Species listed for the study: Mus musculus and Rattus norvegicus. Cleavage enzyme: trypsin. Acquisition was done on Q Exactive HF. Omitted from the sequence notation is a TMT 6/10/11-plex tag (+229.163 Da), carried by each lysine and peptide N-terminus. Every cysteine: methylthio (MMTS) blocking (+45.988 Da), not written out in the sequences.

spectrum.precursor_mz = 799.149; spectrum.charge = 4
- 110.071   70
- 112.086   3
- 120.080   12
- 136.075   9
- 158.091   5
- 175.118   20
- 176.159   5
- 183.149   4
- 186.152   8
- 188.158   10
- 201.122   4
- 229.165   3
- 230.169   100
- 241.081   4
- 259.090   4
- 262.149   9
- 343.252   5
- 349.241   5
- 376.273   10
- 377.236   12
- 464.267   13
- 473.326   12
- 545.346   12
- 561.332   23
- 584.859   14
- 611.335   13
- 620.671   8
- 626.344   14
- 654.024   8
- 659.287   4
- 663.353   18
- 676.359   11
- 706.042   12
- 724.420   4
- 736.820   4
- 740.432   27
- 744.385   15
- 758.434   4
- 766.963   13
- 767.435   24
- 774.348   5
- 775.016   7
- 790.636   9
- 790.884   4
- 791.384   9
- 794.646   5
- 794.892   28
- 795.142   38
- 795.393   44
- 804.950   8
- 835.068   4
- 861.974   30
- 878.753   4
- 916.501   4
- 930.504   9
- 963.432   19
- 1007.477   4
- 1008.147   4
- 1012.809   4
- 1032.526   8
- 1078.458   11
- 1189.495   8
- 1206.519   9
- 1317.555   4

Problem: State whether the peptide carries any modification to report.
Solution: No modifications to list.

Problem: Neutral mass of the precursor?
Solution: 3192.567 Da, the result of (m/z minus 1.00728) times 4.

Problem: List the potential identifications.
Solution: FSFLSKPVDENHQQDGDDDSLVSR
ID confidence: very high

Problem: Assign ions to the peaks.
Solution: immonium H 110.071, immonium R-NH3 112.086, immonium F 120.080, y1-NH3 158.091, y1 175.118, internal LS 201.122, cleaved tag 230.169, y2 262.149, a1 349.241, b1 377.236, b2 464.267, y5 561.332, b6++ 584.859, b3 611.335, b12+++ 620.671, b13+++ 663.353, y6 676.359, b14+++ 706.042, b4 724.420, b9++ 740.432, b15+++ 744.385, y7 791.384, parent-H2O++++ 794.646, parent-NH3++++ 794.892, parent-NH3++++ isotope 795.142, parent-NH3++++ 2nd isotope 795.393, b10++ 804.950, b11++ 861.974, b12++ 930.504, y9 963.432, y10 1078.458, y11-NH3 1189.495, y11 1206.519, y12-NH3 1317.555

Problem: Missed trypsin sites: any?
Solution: Count: 0.

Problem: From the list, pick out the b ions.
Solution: b1, b2, b3, b4, b6, b9, b10, b11, b12, b13, b14 and b15.

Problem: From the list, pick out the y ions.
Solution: y1, y2, y5, y6, y7, y9, y10 and y11.